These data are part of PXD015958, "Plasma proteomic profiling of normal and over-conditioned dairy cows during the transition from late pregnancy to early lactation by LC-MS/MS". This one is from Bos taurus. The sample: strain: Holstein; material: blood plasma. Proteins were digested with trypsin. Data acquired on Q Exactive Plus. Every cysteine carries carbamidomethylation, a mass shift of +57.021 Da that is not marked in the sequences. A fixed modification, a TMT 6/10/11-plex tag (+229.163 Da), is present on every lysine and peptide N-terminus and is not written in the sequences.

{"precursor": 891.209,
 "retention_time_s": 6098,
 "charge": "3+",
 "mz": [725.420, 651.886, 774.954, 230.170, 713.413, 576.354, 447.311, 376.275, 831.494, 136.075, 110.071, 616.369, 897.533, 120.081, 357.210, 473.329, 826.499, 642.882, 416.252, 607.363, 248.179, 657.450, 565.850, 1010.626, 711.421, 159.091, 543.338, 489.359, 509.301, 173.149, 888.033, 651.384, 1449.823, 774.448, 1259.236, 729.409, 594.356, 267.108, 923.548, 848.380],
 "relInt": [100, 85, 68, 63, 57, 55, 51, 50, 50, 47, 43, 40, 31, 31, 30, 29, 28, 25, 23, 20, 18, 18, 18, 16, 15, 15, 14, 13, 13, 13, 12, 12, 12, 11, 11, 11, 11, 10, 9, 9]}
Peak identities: 376.275 is y_1 +K, 447.311 is y_2 +A, 576.354 is y_3 +E, 713.413 is y_4 +H, 357.210 is y_4²⁺, 826.499 is y_5 +L, 897.533 is y_6 +A, 1010.626 is y_7 +I, 831.494 is b_3 +EKD, 416.252 is b_3²⁺, 509.301 is b_5²⁺ +VS, 616.369 is b_7²⁺ +LT, 651.886 is b_8²⁺ +A, 1449.823 is b_9 +F, 725.420 is b_9²⁺, 774.954 is b_10²⁺ +V, 888.033 is b_12²⁺ +LI, 923.548 is b_13²⁺ +A, 607.363 is b_7-H2O²⁺, 642.882 is b_8-H2O²⁺, 267.108 is internal HE, 110.071 is imm H, 120.081 is imm F, 230.170 is whole tag
Best hit: EKDVSLTAFVLIALHEAK
Estimated confidence: 99%
Other possibilities: nothing close
Calculated monoisotopic mass: 2670.5929 Da | Explained intensity: 78% | Bonds covered: 13 of 17 | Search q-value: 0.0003 | Residues the ladder does not order: E1-D3, V4-S5, L6-T7